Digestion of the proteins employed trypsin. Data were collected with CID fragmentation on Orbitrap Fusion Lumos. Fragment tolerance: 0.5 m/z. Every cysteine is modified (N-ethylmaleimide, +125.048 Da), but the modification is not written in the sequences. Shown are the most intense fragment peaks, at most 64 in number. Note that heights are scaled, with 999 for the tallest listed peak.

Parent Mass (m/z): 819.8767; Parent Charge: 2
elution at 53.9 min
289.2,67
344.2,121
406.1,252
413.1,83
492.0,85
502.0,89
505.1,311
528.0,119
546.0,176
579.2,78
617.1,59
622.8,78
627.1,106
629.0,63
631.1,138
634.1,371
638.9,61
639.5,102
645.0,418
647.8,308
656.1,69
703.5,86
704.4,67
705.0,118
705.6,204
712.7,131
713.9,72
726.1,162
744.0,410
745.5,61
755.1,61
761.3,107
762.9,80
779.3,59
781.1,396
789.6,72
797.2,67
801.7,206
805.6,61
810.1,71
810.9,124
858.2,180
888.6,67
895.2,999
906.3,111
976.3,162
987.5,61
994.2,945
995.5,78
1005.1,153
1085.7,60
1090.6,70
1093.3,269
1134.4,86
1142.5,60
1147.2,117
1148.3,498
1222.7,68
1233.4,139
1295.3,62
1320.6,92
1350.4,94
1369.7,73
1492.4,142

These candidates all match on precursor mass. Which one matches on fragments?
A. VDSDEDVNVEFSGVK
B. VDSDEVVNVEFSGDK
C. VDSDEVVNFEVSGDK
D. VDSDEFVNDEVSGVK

C, VDSDEVVNFEVSGDK.

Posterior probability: 99%
Peak assignments: y4 406.1, y5 505.1, y6 634.1, y7 781.1, y8 895.2, y9 994.2, y10 1093.3, y13++ 712.7, b5 546.0, b6 645.0, b7 744.0, b8 858.2, b9 1005.1, b10 1134.4, b11 1233.4, b12 1320.6, b14 1492.4, y9-H2O 976.3, y14-H2O++ 761.3, b5-H2O 528.0, b6-H2O 627.1, b7-H2O 726.1, precursor-H2O++ 810.9